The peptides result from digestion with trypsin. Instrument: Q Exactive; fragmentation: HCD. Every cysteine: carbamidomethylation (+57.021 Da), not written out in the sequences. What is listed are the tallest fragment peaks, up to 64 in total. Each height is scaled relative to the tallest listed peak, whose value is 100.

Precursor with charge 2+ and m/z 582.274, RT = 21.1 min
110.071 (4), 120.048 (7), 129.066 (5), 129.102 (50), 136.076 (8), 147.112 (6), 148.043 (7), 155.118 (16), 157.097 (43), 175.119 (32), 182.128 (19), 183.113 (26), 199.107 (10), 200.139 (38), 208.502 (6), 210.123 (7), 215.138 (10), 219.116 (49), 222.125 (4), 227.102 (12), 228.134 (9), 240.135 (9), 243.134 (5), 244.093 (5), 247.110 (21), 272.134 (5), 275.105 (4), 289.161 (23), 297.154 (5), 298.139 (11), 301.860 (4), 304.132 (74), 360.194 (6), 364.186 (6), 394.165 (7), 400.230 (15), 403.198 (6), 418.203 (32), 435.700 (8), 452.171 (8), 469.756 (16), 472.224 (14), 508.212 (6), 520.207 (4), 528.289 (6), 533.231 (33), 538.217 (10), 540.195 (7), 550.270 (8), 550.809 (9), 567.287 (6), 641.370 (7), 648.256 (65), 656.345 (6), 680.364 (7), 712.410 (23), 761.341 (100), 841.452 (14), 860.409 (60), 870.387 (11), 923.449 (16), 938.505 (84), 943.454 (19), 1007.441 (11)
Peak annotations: 129.102: a(2), 157.097: b(2), 175.119: y(1), 219.116: int(VM(+15.99)-CO), 240.135: b(3)-CH4SO, 244.093: int(EN), 247.110: int(VM(+15.99)), 272.134: y(2)-NH3, 289.161: y(2), 304.132: b(3), 360.194: int(M(+15.99)VL), 403.198: b(4), 418.203: y(3), 533.231: y(4), 550.270: precursor-CH4SO^2+, 648.256: y(5), 761.341: y(6), 860.409: y(7), 1007.441: y(8)
Top hit: GVM(+15.99)VLDDENR
Confidence: firm, 99%
Modified residues: oxidation on M3 | Formula: C46H78N14O19S | Bonds covered: 8 of 9 | Precursor neutral mass: 1162.533 Da | Residues whose order the peaks leave open: G1-V2